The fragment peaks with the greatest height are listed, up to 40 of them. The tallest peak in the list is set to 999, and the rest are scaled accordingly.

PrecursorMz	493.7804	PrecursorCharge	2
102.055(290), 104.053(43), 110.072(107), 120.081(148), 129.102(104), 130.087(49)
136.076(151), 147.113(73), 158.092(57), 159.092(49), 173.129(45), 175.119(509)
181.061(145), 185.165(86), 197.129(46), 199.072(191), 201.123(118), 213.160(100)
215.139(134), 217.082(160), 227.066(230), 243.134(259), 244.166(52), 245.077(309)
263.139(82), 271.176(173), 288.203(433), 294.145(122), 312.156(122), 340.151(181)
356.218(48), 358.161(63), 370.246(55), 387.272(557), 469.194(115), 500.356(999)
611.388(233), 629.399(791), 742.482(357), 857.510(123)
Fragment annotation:
m/z 175.119: y1
m/z 288.203: y2
m/z 387.272: y3
m/z 500.356: y4
m/z 629.399: y5
m/z 742.482: y6
m/z 857.510: y7
m/z 245.077: b2
m/z 358.161: b3
m/z 158.092: y1-NH3
m/z 271.176: y2-NH3
m/z 370.246: y3-NH3
m/z 611.388: y5-H2O
m/z 227.066: b2-H2O
m/z 340.151: b3-H2O
m/z 469.194: b4-H2O
m/z 102.055: a1
m/z 217.082: a2
m/z 185.165: int(LV-CO)
m/z 213.160: int(LV)
m/z 215.139: int(LE-CO)
m/z 243.134: int(LE)
m/z 356.218: int(LEL)
Plausible peptides: {"EDLELVLR": 0.99}
PTMs: none; Monoisotopic mass: 985.5444 Da; Mass error: +1.9 ppm; Explained intensity: 79%; Bond coverage: 7 of 7; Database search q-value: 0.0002; Neutral mass: 985.546 Da; Order not shown by the fragments: none

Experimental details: For digestion, trypsin was used. Acquisition was done on Q Exactive.